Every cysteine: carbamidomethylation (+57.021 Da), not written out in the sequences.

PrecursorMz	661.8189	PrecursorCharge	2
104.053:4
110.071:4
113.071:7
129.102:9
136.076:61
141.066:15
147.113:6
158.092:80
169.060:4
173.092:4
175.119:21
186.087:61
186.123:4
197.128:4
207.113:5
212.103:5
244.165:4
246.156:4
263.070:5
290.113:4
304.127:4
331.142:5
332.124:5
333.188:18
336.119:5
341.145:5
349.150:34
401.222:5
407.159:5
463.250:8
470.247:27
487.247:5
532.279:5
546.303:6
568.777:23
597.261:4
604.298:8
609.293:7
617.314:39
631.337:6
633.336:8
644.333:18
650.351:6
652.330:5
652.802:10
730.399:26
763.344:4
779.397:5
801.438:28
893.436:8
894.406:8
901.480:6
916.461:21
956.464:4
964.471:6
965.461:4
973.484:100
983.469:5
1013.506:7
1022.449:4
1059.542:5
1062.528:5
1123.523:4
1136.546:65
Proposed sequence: NAYGDALFHSAR selected as M+1 90%
Modifications: none
Intensity explained: 74%
Order not shown by the fragments: none
Peak labels:
y1 175.119
y2 246.156
y3 333.188
y4 470.247
y5 617.314
y6 730.399
y7 801.438
y7^2+ 401.222
y8 916.461
y9 973.484
y9^2+ 487.247
y10 1136.546
y10^2+ 568.777
y11^2+ 604.298
b2 186.087
b3 349.150
y9-NH3 956.464
b2-NH3 169.060
b3-H2O 331.142
b3-NH3 332.124
a2 158.092
precursor-NH3^2+ 652.802
internal YGD 336.119
internal AYGD 407.159
imm(H) 110.071
imm(Y) 136.076

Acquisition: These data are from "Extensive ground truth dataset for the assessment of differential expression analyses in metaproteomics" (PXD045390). Digestion protease: trypsin. Fragmentation: HCD; instrument: Orbitrap Exploris 480.